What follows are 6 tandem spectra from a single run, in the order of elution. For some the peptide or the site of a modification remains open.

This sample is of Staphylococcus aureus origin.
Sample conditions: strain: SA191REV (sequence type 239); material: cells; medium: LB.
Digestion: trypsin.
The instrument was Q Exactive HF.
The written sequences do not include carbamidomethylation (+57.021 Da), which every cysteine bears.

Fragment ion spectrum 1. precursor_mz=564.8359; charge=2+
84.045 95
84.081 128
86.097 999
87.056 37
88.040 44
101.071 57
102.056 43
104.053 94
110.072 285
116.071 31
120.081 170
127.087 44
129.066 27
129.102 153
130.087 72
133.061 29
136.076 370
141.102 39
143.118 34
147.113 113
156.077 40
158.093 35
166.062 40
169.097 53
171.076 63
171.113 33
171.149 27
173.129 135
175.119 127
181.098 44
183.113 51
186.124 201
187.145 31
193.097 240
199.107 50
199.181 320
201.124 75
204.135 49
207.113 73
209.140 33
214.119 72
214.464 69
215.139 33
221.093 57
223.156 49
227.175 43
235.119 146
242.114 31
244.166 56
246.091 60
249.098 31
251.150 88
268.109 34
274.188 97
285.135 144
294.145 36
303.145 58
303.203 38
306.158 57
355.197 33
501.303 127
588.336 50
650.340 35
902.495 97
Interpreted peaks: {"147.113": "y1+ +K", "204.135": "y2+ +G", "303.203": "y3+ +V", "501.303": "y5+ +PT", "588.336": "y6+ +S", "902.495": "y10+", "227.175": "b2+ +II", "129.102": "y1-H2O+", "130.087": "y1-NH3+", "186.124": "y2-H2O+", "199.181": "a2+", "355.197": "internal PTVG", "84.081": "imm K-NH3", "86.097": "imm L/I"}
Possible sequences:
#1 IIGGSLSPTVGK (prob. 85%)

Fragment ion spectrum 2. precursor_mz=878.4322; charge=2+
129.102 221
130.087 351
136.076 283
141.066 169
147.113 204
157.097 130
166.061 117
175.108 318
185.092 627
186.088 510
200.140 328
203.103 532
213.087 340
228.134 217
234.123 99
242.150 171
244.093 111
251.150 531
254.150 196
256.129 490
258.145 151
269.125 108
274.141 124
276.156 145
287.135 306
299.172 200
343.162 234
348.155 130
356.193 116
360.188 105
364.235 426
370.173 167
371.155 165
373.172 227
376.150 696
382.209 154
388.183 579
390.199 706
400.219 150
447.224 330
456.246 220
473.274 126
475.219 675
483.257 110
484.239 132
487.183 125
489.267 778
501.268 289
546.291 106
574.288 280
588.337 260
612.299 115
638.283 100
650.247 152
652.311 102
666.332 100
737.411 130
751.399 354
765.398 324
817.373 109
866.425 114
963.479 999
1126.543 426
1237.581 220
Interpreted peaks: {"147.113": "y1+ +K", "276.156": "y2+ +E", "390.199": "y3+ +N", "489.267": "y4+ +V", "588.337": "y5+ +V", "751.399": "y6+ +Y", "866.425": "y7+ +D", "963.479": "y8+ +P", "1126.543": "y9+ +Y", "203.103": "b2+ +TT", "274.141": "b3+ +A", "388.183": "b4+ +N", "501.268": "b5+ +I", "129.102": "y1-H2O+", "130.087": "y1-NH3+", "258.145": "y2-H2O+", "373.172": "y3-NH3+", "1237.581": "y10-NH3+", "185.092": "b2-H2O+", "256.129": "b3-H2O+", "370.173": "b4-H2O+", "371.155": "b4-NH3+", "483.257": "b5-H2O+", "484.239": "b5-NH3+", "612.299": "b6-NH3+", "175.108": "a2+", "360.188": "a4+", "473.274": "a5+", "186.088": "internal AN", "200.140": "internal NI-CO", "213.087": "internal PD", "228.134": "internal NI", "242.150": "internal IQ", "244.093": "internal NE", "269.125": "internal TAN-H2O", "287.135": "internal TAN", "299.172": "internal ANI", "343.162": "internal VNE", "356.193": "internal NIQ", "376.150": "internal YPD", "400.219": "internal TANI", "475.219": "internal PDYV", "574.288": "internal PDYVV", "136.076": "imm Y"}
Possible sequences:
#1 TTANIQYPDYVVNEK at M+1 (prob. 99%)

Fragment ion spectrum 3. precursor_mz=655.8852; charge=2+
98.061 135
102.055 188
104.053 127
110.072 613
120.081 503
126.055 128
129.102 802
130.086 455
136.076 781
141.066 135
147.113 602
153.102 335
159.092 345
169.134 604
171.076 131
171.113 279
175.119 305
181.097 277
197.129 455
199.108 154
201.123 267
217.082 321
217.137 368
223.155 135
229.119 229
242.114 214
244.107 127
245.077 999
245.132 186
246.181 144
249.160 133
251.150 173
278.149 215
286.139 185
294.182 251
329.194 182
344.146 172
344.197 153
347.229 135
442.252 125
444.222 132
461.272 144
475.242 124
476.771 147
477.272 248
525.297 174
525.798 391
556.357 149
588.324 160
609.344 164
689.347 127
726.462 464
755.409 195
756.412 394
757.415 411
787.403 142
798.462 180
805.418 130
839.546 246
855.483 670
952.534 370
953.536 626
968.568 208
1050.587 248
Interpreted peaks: {"175.119": "y1+ +R", "329.194": "y3+ +PG", "556.357": "y5+ +VK", "726.462": "y7+ +AV", "839.546": "y8+ +I", "229.119": "b2+ +VE", "286.139": "b3+ +G", "755.409": "b7+", "201.123": "a2+", "102.055": "imm E", "159.092": "imm W"}
Possible sequences:
#1 VEGWIAVVKPGR (prob. 80%)

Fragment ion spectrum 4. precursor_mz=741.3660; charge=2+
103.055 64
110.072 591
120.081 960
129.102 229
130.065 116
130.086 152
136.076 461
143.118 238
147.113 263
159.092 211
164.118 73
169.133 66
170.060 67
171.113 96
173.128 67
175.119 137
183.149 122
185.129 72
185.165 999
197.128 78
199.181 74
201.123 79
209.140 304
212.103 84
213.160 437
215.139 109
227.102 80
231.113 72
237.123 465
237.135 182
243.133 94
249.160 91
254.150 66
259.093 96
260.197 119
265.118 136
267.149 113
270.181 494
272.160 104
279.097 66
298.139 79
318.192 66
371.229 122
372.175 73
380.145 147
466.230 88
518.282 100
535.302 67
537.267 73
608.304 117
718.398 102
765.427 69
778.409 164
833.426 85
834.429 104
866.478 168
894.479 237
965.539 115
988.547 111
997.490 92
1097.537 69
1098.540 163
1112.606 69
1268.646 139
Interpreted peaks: {"147.113": "y1+ +K", "466.230": "y4+ +GFD", "537.267": "y5+ +A", "608.304": "y6+ +A", "778.409": "y8+ +GL", "988.547": "y10+ +PI", "265.118": "b2+ +TY", "380.145": "b3+ +D", "129.102": "y1-H2O+", "130.086": "y1-NH3+", "237.123": "a2+", "120.081": "imm F", "136.076": "imm Y"}
Possible sequences:
#1 TYDNPIGLAAGFDK (prob. 98%)

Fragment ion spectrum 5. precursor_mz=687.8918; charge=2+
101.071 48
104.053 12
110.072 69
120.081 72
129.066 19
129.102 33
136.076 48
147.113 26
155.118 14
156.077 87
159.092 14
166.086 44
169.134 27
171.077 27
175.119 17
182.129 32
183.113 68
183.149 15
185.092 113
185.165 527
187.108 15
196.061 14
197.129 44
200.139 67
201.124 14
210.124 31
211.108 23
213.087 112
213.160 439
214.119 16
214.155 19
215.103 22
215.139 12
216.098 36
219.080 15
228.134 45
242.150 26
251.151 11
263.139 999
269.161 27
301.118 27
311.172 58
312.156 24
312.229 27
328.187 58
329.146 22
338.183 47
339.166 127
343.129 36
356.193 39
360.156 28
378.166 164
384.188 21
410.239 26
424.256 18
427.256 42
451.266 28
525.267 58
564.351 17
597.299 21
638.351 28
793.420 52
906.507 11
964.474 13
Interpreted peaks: {"156.077": "y1+ +H", "269.161": "y2+ +L", "384.188": "y3+ +D", "597.299": "y5+ +NV", "793.420": "y7+ +PV", "906.507": "y8+ +I", "228.134": "b2+ +QV", "356.193": "b3+ +Q", "251.151": "y2-H2O+", "210.124": "b2-H2O+", "211.108": "b2-NH3+", "338.183": "b3-H2O+", "339.166": "b3-NH3+", "451.266": "b4-H2O+", "564.351": "b5-H2O+", "101.071": "a1+", "200.139": "a2+", "110.072": "imm H"}
Possible sequences:
#1 QVQIIPVNVDLH (prob. 99%)

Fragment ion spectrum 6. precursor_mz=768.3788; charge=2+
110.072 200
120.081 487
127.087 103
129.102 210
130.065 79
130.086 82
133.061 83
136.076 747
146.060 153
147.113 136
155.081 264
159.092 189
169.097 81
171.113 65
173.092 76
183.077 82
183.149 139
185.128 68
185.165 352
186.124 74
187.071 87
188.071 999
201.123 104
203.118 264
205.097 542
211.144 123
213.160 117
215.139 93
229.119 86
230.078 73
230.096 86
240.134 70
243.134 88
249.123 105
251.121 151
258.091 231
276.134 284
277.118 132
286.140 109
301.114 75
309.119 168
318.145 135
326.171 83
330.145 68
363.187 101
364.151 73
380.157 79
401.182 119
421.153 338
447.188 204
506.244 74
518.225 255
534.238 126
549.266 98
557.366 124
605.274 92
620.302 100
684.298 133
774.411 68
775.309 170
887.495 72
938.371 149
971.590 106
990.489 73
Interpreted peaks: {"147.113": "y1+ +K", "363.187": "y3+ +SE", "549.266": "y4+ +W", "620.302": "y5+ +A", "990.489": "y9+", "129.102": "y1-H2O+", "130.086": "y1-NH3+", "251.121": "a2+", "120.081": "imm F", "159.092": "imm W"}
Possible sequences:
#1 FMGPLDAAIAWSEK (prob. 80%)